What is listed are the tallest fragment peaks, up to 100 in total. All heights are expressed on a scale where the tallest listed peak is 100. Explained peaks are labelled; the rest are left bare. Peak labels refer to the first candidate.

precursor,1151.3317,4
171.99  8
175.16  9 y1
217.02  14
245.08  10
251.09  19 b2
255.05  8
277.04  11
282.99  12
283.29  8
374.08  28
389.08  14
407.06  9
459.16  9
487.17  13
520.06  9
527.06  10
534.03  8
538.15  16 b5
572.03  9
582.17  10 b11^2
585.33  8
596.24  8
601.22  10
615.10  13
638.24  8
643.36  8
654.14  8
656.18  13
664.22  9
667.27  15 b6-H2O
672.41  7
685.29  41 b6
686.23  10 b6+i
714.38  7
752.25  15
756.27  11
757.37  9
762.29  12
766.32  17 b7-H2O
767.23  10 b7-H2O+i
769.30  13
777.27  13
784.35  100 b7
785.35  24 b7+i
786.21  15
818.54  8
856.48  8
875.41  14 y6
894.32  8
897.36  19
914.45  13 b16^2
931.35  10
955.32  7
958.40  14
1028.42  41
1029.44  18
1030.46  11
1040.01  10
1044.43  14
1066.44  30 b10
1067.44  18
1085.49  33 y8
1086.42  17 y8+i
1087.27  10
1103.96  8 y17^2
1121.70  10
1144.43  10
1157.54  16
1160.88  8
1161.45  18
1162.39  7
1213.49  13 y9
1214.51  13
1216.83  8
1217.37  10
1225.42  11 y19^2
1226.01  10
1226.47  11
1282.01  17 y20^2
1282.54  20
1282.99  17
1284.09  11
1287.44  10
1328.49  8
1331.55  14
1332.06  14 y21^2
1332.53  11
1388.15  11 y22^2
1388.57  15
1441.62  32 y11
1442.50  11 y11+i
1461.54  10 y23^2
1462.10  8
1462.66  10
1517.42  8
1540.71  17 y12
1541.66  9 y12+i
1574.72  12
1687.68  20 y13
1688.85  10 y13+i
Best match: LHTDAFVPGQPFELQFLVLENEYQVFVNNKPIC[Carbamidomethyl]QFAH[Carbamidomethyl]R (0.40) or LHTDAFVPGQPFELQFLVLENEYQVFVNNK[Carbamidomethyl]PIC[Carbamidomethyl]QFAHR (0.30)
The site of the modification is ambiguous.
Neutral mass: 4601.298 Da

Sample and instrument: The peptides result from digestion with trypsin. Note that fragmentation was by HCD. Fragment m/z values are accurate only to about 0.5.